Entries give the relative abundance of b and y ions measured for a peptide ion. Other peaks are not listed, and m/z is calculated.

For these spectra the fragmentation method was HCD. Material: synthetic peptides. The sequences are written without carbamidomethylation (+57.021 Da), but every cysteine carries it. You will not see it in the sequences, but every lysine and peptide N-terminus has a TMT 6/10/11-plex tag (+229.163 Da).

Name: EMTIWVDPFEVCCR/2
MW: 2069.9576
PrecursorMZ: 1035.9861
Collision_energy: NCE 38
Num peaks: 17
175.119 70 y1
335.150 30 y2
359.213 250 b1
490.253 170 b2
495.180 30 y3
591.301 360 b3
594.249 120 y4
704.385 260 b4
723.291 10 y5
890.464 130 b5
967.412 999 y7
989.533 70 b6
1082.439 40 y8
1104.560 180 b7
1181.508 30 y9
1367.587 30 y10
1480.671 20 y11

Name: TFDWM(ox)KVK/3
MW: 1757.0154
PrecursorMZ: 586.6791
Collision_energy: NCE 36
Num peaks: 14
331.218 217 b1
376.276 315 y1
416.805 119 y3²⁺
475.344 163 y2
478.286 87 b2
490.322 22 y4²⁺
583.362 326 y5²⁺
593.313 999 b3
640.875 33 y6²⁺
642.347 43 b6²⁺
691.881 43 b7²⁺
714.410 54 y7²⁺
779.393 76 b4
832.602 43 y3

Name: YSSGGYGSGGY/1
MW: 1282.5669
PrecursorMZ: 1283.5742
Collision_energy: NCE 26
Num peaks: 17
383.156 10 y4
393.234 460 b1
440.178 50 y5
480.266 380 b2
567.298 410 b3
603.241 60 y6
624.319 340 b4
660.262 30 y7
681.341 480 b5
717.284 50 y8
804.316 60 y9
844.404 999 b6
891.348 210 y10
901.425 569 b7
988.457 789 b8
1045.479 470 b9
1102.500 589 b10

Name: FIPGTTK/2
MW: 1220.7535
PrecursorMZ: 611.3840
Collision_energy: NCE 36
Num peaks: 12
366.726 30 y5²⁺
376.276 80 y1
377.239 659 b1
423.268 10 y6²⁺
477.323 60 y2
490.323 500 b2
578.371 40 y3
635.393 70 y4
644.397 10 b4
732.445 999 y5
745.445 20 b5
845.529 120 y6

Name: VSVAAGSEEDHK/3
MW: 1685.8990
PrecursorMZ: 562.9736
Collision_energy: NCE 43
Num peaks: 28
257.171 470 y2²⁺
314.684 130 y3²⁺
329.239 230 b1
376.276 999 y1
379.206 40 y4²⁺
416.271 400 b2
443.727 20 y5²⁺
487.243 20 y6²⁺
513.335 679 y2
515.339 629 b3
515.754 30 y7²⁺
551.272 20 y8²⁺
586.376 849 b4
586.791 20 y9²⁺
628.362 170 y3
656.323 10 b11²⁺
657.413 270 b5
714.435 280 b6
757.404 90 y4
801.467 120 b7
886.447 30 y5
930.509 60 b8
973.479 20 y6
1030.500 30 y7
1059.552 20 b9
1101.537 20 y8
1172.574 20 y9
1174.579 60 b10

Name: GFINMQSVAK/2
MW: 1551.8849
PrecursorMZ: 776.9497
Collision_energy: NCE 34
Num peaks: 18
287.192 304 b1
376.276 956 y1
434.260 999 b2
447.313 825 y2
546.381 304 y3
547.344 652 b3
633.413 608 y4
661.387 782 b4
761.472 521 y5
792.428 478 b5
892.512 521 y6
920.486 565 b6
1006.555 912 y7
1007.518 608 b7
1106.587 391 b8
1119.639 304 y8
1177.624 434 b9
1266.708 87 y9

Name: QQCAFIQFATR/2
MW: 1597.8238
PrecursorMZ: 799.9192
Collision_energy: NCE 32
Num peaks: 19
175.119 999 y1
276.167 90 y2
347.204 120 y3
358.229 869 b1
486.287 300 b2
494.272 200 y4
622.331 220 y5
646.318 230 b3
717.355 490 b4
735.415 240 y6
864.424 999 b5
882.483 210 y7
953.520 300 y8
977.508 659 b6
1105.566 529 b7
1113.551 440 y9
1241.609 769 y10
1252.635 170 b8
1323.672 200 b9

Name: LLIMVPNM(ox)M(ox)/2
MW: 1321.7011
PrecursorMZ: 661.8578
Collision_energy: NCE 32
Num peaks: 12
166.053 80 y1
313.089 160 y2
343.254 50 b1
427.132 50 y3
456.338 120 b2
524.184 420 y4
569.422 290 b3
623.253 20 y5
700.463 889 b4
799.531 999 b5
1010.627 80 b7
1157.662 20 b8

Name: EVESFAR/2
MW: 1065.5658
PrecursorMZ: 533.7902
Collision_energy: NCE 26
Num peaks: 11
175.119 929 y1
246.156 50 y2
359.213 330 b1
458.281 100 b2
480.257 969 y4
587.324 999 b3
609.299 60 y5
674.356 380 b4
708.367 330 y6
821.424 629 b5
892.461 969 b6

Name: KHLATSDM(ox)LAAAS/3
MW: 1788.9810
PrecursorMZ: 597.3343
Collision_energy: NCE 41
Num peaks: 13
106.050 30 y1
177.087 40 y2
294.218 10 b1²⁺
362.747 80 b2²⁺
419.289 120 b3²⁺
454.808 150 b4²⁺
505.332 90 b5²⁺
548.848 50 b6²⁺
587.428 30 b1
606.361 999 b7²⁺
679.879 270 b8²⁺
724.487 10 b2
736.421 20 b9²⁺